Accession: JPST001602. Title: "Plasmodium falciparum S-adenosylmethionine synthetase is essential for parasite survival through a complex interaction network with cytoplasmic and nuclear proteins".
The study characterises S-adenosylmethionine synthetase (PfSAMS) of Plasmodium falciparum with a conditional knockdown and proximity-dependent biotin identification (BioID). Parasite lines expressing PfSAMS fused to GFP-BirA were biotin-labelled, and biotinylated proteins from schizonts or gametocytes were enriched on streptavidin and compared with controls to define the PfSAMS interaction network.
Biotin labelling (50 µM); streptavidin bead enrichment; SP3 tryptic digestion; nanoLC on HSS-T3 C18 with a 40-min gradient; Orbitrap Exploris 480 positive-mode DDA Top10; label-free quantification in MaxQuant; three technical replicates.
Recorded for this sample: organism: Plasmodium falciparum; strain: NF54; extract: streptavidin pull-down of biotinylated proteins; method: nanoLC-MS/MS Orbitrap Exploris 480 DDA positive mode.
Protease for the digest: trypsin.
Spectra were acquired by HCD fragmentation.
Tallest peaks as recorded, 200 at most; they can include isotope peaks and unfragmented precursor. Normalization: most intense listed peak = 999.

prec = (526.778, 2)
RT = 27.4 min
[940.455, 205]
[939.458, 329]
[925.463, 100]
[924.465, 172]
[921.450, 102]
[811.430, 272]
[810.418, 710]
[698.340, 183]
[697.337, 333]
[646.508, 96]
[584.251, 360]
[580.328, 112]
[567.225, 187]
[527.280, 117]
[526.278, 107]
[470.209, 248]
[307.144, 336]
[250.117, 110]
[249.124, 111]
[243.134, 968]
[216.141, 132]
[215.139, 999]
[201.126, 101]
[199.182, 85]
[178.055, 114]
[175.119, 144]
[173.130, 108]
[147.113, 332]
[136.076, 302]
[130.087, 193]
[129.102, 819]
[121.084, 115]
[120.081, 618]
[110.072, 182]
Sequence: IELLNYC(+57.02)K
Confidence: 0.99
Molecular formula: C47H77N11O14S
Monoisotopic mass: 1051.5372 Da
Explained intensity: 72%
Measured neutral mass: 1051.541 Da
Stretches of unproven order: none
Assigned peaks: [(147.11, "y1"), (307.14, "y2"), (470.21, "y3"), (584.25, "y4"), (697.34, "y5"), (810.42, "y6"), (939.46, "y7"), (243.13, "b2"), (129.10, "y1-H2O"), (130.09, "y1-NH3"), (567.23, "y4-NH3"), (921.45, "y7-H2O"), (215.14, "a2"), (136.08, "immonium Y"), (216.14, "a2+i"), (698.34, "y5+i"), (940.46, "y7+i")]